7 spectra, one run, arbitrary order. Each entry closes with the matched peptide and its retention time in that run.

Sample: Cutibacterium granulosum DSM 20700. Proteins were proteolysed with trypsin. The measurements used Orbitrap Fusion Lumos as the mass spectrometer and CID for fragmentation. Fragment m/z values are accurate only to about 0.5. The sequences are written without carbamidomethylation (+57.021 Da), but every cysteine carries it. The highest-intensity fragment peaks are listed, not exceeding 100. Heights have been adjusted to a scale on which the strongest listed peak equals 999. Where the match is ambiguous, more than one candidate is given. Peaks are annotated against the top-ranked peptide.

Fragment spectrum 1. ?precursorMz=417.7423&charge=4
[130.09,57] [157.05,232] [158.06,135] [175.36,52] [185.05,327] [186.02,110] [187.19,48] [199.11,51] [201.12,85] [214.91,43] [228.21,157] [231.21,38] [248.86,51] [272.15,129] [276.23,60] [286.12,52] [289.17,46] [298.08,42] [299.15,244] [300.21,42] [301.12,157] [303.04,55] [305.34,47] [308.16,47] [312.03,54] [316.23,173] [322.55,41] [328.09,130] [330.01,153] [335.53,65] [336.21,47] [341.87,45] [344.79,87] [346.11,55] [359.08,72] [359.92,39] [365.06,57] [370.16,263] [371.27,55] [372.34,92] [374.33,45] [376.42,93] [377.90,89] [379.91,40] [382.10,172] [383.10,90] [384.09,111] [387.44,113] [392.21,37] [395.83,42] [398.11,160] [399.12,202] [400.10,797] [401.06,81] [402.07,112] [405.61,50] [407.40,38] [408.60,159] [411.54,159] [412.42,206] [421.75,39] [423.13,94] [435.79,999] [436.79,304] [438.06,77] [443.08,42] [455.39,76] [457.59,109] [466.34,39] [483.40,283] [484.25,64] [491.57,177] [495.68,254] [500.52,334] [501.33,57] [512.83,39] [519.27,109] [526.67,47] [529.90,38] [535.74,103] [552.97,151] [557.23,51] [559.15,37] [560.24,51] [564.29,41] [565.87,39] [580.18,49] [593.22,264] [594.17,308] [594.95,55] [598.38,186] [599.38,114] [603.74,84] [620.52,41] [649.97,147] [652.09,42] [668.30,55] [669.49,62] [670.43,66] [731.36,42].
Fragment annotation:
m/z 435.79: y_8^2+
m/z 500.52: y_9^2+
m/z 535.74: y_10^2+
m/z 593.22: y_11^2+
m/z 649.97: y_12^2+
m/z 185.05: b_2
m/z 299.15: b_3
m/z 370.16: b_4
m/z 483.40: b_5
m/z 598.38: b_6
m/z 157.05: a_2
m/z 400.10: b_8^2+ or y_7^2+
m/z 484.25: b_5 isotope
Proposed peptides:
#1 ALNAIDAEASRPALKK (99%)
RT (min): 24.6

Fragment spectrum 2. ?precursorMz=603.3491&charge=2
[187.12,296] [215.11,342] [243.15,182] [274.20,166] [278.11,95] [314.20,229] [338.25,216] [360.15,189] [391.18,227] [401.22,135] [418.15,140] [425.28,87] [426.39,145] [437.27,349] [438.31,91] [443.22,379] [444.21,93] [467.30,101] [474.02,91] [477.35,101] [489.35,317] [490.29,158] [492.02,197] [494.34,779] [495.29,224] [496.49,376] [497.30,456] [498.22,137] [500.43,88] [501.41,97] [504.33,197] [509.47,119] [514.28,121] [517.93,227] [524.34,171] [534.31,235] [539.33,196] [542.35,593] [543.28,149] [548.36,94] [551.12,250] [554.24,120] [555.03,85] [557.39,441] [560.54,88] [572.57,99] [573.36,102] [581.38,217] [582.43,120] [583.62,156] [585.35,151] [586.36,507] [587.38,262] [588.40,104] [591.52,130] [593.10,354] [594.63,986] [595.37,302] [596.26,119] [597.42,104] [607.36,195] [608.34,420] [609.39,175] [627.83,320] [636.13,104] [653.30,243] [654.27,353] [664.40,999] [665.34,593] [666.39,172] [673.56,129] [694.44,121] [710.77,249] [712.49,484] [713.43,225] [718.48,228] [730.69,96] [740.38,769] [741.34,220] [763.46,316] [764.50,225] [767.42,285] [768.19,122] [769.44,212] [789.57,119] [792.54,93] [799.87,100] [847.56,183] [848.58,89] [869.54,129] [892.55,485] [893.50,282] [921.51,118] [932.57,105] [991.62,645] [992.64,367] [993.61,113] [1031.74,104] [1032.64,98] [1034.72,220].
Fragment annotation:
m/z 274.20: y_2
m/z 437.27: y_3
m/z 494.34: y_4
m/z 607.36: y_5
m/z 664.40: y_6
m/z 763.46: y_7
m/z 892.55: y_8
m/z 991.62: y_9
m/z 496.49: y_9^2+
m/z 215.11: b_2
m/z 314.20: b_3
m/z 443.22: b_4
m/z 542.35: b_5
m/z 712.49: b_7
m/z 769.44: b_8
m/z 932.57: b_9
m/z 425.28: b_4-H2O
m/z 524.34: b_5-H2O
m/z 581.38: b_6-H2O
m/z 694.44: b_7-H2O
m/z 187.12: a_2
m/z 594.63: parent-H2O^2+
m/z 438.31: y_3 isotope
m/z 444.21: b_4 isotope
m/z 495.29: y_4 isotope
m/z 543.28: b_5 isotope
m/z 713.43: b_7 isotope
m/z 893.50: y_8 isotope
m/z 992.64: y_9 isotope
Proposed peptides:
#1 TLVEVGLGYVR (99%)
RT (min): 56.1

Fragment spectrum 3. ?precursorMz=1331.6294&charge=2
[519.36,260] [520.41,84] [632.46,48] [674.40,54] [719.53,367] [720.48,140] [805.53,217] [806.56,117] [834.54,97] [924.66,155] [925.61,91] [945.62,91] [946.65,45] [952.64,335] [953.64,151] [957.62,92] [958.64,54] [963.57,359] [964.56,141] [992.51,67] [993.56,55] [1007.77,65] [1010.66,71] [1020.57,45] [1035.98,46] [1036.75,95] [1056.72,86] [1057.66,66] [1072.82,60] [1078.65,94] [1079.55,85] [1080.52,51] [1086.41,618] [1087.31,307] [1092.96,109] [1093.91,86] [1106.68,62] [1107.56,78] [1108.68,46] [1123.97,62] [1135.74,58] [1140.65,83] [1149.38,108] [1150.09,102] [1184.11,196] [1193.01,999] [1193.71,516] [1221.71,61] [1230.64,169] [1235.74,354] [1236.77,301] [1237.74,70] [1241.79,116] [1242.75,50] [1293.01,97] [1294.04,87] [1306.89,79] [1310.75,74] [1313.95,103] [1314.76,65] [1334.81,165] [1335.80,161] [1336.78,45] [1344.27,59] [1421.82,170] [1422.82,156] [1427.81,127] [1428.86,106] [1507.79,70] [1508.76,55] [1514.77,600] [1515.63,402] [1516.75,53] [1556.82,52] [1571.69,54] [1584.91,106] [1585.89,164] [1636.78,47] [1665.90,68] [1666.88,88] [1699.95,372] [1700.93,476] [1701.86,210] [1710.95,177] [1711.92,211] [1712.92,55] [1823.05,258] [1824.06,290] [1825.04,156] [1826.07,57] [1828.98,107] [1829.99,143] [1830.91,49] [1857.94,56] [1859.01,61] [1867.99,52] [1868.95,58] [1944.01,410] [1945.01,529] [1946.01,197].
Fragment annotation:
m/z 519.36: y_5
m/z 632.46: y_6
m/z 719.53: y_7
m/z 834.54: y_8
m/z 963.57: y_9
m/z 1078.65: y_10
m/z 1241.79: y_11
m/z 1427.81: y_13
m/z 1556.82: y_14
m/z 1710.95: y_16
m/z 1857.94: y_17
m/z 1149.38: y_21^2+
m/z 1193.01: y_22^2+
m/z 805.53: b_7
m/z 952.64: b_8
m/z 1106.68: b_10
m/z 1235.74: b_11
m/z 1334.81: b_12
m/z 1421.82: b_13
m/z 1584.91: b_14
m/z 1699.95: b_15
m/z 1828.98: b_16
m/z 1944.01: b_17
m/z 945.62: y_9-H2O
m/z 1310.75: y_12-H2O
m/z 924.66: a_8
m/z 1306.89: a_12
m/z 520.41: y_5 isotope
m/z 720.48: y_7 isotope
m/z 806.56: b_7 isotope
m/z 953.64: b_8 isotope
m/z 964.56: y_9 isotope
m/z 1236.77: b_11 isotope
m/z 1242.75: y_11 isotope
m/z 1335.80: b_12 isotope
m/z 1422.82: b_13 isotope
m/z 1428.86: y_13 isotope
m/z 1700.93: b_15 isotope
m/z 1711.92: y_16 isotope
m/z 1829.99: b_16 isotope
m/z 1859.01: y_17 isotope
m/z 1945.01: b_17 isotope
Proposed peptides:
#1 YDSILGRFPGEVSYDEDSITVDGK (99%)
RT (min): 63.8

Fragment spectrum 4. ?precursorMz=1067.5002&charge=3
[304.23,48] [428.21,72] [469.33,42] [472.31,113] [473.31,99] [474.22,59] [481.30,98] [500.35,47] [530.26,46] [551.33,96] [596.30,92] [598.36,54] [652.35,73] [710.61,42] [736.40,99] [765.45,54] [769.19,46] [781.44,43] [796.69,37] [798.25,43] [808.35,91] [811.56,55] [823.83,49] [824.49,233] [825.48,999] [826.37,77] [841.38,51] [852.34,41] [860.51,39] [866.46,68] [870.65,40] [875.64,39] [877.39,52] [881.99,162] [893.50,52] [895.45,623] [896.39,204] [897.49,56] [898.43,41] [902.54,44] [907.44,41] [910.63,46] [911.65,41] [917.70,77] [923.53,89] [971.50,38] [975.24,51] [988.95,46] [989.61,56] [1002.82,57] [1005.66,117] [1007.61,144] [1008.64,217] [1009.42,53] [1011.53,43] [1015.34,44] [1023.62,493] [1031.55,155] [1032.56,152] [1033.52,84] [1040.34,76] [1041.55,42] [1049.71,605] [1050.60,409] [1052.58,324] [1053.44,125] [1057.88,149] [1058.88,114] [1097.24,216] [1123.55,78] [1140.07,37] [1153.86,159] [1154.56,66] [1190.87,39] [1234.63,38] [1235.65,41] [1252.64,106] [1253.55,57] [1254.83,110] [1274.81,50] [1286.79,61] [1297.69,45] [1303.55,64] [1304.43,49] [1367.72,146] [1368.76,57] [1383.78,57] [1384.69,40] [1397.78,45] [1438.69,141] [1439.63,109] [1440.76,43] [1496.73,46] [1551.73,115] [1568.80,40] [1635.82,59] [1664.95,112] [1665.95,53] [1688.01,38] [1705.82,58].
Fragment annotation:
m/z 481.30: y_4
m/z 596.30: y_5
m/z 895.45: y_8
m/z 1008.64: y_9
m/z 1123.55: y_10
m/z 1252.64: y_11
m/z 1367.72: y_12
m/z 1438.69: y_13
m/z 1551.73: y_14
m/z 1664.95: y_15
m/z 1005.66: y_28^3+
m/z 551.33: b_6
m/z 652.35: b_7
m/z 923.53: b_10
m/z 1052.58: b_11
m/z 1286.79: b_13
m/z 825.48: b_16^2+
m/z 881.99: b_17^2+
m/z 917.70: b_18^2+
m/z 975.24: b_19^2+
m/z 1097.24: b_21^2+
m/z 1153.86: b_22^2+
m/z 781.44: y_7-NH3
m/z 1234.63: y_11-H2O
m/z 1235.65: y_11-NH3
m/z 896.39: y_8 isotope
m/z 1053.44: b_11 isotope
m/z 1253.55: y_11 isotope
m/z 1368.76: y_12 isotope
m/z 1439.63: y_13 isotope
m/z 1665.95: y_15 isotope
Proposed peptides:
#1 ADGVHATAEAEPHHLLLADEDIPSDDGNYK (99%)
RT (min): 41.2

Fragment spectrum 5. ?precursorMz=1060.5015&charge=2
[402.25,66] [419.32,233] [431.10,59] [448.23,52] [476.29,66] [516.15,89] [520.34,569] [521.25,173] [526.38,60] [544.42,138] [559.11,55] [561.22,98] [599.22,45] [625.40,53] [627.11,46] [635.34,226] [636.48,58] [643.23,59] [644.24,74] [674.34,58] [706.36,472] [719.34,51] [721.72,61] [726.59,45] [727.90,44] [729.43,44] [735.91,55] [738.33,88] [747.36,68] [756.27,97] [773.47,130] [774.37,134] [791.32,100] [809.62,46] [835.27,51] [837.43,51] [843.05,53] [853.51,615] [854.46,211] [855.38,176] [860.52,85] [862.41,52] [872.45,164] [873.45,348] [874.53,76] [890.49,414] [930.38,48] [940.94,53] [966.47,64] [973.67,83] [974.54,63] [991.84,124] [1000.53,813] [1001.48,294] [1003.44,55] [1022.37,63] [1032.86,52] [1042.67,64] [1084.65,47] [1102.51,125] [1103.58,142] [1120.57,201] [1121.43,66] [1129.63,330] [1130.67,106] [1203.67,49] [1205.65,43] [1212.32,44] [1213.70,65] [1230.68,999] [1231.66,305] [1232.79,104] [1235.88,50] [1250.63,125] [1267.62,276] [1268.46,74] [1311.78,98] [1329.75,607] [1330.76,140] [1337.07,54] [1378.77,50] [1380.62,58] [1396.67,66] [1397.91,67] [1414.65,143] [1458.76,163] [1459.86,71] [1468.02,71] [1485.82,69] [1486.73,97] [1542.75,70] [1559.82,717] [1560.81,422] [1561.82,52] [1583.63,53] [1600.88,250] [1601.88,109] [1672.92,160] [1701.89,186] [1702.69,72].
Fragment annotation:
m/z 419.32: y_3
m/z 520.34: y_4
m/z 635.34: y_5
m/z 706.36: y_6
m/z 853.51: y_7
m/z 1000.53: y_8
m/z 1129.63: y_9
m/z 1230.68: y_10
m/z 1329.75: y_11
m/z 1458.76: y_12
m/z 1559.82: y_13
m/z 1672.92: y_14
m/z 448.23: b_4
m/z 561.22: b_5
m/z 791.32: b_7
m/z 890.49: b_8
m/z 1120.57: b_10
m/z 1267.62: b_11
m/z 1414.65: b_12
m/z 1485.82: b_13
m/z 1600.88: b_14
m/z 1701.89: b_15
m/z 402.25: y_3-NH3
m/z 1213.70: y_10-NH3
m/z 1311.78: y_11-H2O
m/z 1542.75: y_13-NH3
m/z 544.42: b_5-NH3
m/z 773.47: b_7-H2O
m/z 774.37: b_7-NH3
m/z 872.45: b_8-H2O
m/z 873.45: b_8-NH3
m/z 1102.51: b_10-H2O
m/z 1103.58: b_10-NH3
m/z 1250.63: b_11-NH3
m/z 1396.67: b_12-H2O
m/z 862.41: a_8
m/z 521.25: y_4 isotope
m/z 636.48: y_5 isotope
m/z 854.46: y_7 isotope
m/z 874.53: b_8-NH3 isotope
m/z 1001.48: y_8 isotope
m/z 1121.43: b_10 isotope
m/z 1130.67: y_9 isotope
m/z 1231.66: y_10 isotope
m/z 1268.46: b_11 isotope
m/z 1330.76: y_11 isotope
m/z 1459.86: y_12 isotope
m/z 1560.81: y_13 isotope
m/z 1601.88: b_14 isotope
m/z 1702.69: b_15 isotope
Proposed peptides:
#1 FGNEITEVTEFFADTPFR (99%)
RT (min): 78.8

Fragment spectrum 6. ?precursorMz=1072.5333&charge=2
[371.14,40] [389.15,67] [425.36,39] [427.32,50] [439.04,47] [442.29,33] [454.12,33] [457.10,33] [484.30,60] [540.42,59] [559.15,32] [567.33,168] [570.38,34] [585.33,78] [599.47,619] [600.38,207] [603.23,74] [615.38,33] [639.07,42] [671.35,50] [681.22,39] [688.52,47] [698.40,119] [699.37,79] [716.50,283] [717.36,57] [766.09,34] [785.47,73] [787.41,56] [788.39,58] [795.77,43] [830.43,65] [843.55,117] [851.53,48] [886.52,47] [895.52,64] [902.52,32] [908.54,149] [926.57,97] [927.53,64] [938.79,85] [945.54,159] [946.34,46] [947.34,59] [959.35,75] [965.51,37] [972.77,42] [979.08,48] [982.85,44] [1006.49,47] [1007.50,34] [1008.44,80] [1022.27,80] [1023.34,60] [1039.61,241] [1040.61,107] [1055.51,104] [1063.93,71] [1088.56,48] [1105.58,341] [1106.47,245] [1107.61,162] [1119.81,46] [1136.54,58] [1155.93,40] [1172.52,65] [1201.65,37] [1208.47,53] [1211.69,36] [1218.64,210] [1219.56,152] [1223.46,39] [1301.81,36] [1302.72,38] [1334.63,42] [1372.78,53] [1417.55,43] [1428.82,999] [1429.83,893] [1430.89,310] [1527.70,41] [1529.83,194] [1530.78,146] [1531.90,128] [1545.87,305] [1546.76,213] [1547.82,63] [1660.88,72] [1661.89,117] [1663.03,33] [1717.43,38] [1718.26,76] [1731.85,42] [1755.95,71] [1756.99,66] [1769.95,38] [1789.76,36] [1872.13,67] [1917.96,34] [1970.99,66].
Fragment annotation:
m/z 599.47: y_5
m/z 945.54: y_8
m/z 1105.58: y_9
m/z 1218.64: y_10
m/z 1428.82: y_12
m/z 1529.83: y_13
m/z 1660.88: y_14
m/z 1917.96: y_17
m/z 427.32: b_4
m/z 615.38: b_6
m/z 716.50: b_7
m/z 926.57: b_9
m/z 1039.61: b_10
m/z 1545.87: b_14
m/z 1755.95: b_16
m/z 1088.56: y_9-NH3
m/z 1201.65: y_10-NH3
m/z 698.40: b_7-H2O
m/z 908.54: b_9-H2O
m/z 1527.70: b_14-H2O
m/z 688.52: a_7
m/z 600.38: y_5 isotope
m/z 717.36: b_7 isotope
m/z 946.34: y_8 isotope
m/z 1040.61: b_10 isotope
m/z 1106.47: y_9 isotope
m/z 1219.56: y_10 isotope
m/z 1429.83: y_12 isotope
m/z 1530.78: y_13 isotope
m/z 1546.76: b_14 isotope
m/z 1756.99: b_16 isotope
Proposed peptides:
#1 IIEAGMTPIICCGEPLDVR (99%)
RT (min): 64.0

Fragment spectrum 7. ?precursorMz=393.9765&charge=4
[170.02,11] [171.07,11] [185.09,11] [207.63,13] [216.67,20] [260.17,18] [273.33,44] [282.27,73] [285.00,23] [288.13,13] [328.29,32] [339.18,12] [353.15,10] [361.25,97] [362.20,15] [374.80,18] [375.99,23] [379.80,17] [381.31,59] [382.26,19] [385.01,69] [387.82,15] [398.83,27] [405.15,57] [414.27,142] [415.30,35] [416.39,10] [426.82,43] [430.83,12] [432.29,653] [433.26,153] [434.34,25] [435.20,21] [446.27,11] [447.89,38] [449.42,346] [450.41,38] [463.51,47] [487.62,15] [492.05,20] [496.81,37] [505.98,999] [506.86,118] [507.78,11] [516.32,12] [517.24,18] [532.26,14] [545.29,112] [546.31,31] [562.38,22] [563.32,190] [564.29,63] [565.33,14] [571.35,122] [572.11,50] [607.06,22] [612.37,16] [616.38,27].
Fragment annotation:
m/z 361.25: y_3
m/z 432.29: y_4
m/z 563.32: y_5
m/z 449.42: b_8^2+
m/z 505.98: b_9^2+
m/z 571.35: b_10^2+
m/z 607.06: b_11^2+
m/z 414.27: y_4-H2O
m/z 545.29: y_5-H2O or y_10^2+
m/z 362.20: y_3 isotope
m/z 433.26: y_4 isotope
Proposed peptides:
#1 AEKRPVSEIMATLK (99%)
RT (min): 32.3